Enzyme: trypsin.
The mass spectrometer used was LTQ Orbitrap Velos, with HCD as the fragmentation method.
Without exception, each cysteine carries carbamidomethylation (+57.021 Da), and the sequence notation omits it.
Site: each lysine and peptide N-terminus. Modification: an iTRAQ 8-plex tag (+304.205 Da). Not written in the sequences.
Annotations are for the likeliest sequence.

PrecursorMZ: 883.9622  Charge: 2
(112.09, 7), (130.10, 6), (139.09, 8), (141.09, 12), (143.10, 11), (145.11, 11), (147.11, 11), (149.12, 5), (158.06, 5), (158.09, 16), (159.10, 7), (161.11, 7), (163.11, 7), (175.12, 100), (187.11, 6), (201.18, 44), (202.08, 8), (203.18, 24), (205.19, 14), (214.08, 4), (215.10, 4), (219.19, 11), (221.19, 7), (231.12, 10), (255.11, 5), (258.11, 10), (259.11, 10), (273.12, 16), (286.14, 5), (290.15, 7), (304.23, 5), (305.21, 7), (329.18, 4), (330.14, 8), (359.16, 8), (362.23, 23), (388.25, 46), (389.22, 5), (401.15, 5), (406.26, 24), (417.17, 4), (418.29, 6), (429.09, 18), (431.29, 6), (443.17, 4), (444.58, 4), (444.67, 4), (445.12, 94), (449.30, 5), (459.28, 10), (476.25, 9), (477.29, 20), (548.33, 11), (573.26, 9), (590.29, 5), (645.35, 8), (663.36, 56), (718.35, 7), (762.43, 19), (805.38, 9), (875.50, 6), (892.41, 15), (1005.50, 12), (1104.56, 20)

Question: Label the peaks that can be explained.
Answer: 112.09: immonium R-NH3, 158.09: y1-NH3, 175.12: y1, 187.11: int SV, 202.08: int NS, 215.10: int DV, 258.11: int AAD, 273.12: y2-NH3, 286.14: int ADV, 290.15: y2, 305.21: intact tag, 330.14: int SGAN, 389.22: y3, 406.26: b1, 449.30: a2, 459.28: b2-H2O, 476.25: y4, 477.29: b2, 548.33: b3, 573.26: y5-NH3, 590.29: y5, 645.35: b4-H2O, 663.36: b4, 718.35: y7, 762.43: b5, 805.38: y8, 875.50: b6, 892.41: y9, 1005.50: y10, 1104.56: y11

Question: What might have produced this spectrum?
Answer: TAADVLSSGANSVDR, 99%

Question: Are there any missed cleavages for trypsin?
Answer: It has none.

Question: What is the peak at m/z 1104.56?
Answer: m/z: 1104.56 | Ion: y11 | Description: the last 11 residues (VLSSGANSVDR), charge 1+

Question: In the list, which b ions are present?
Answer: b1, b2, b3, b4, b5 and b6.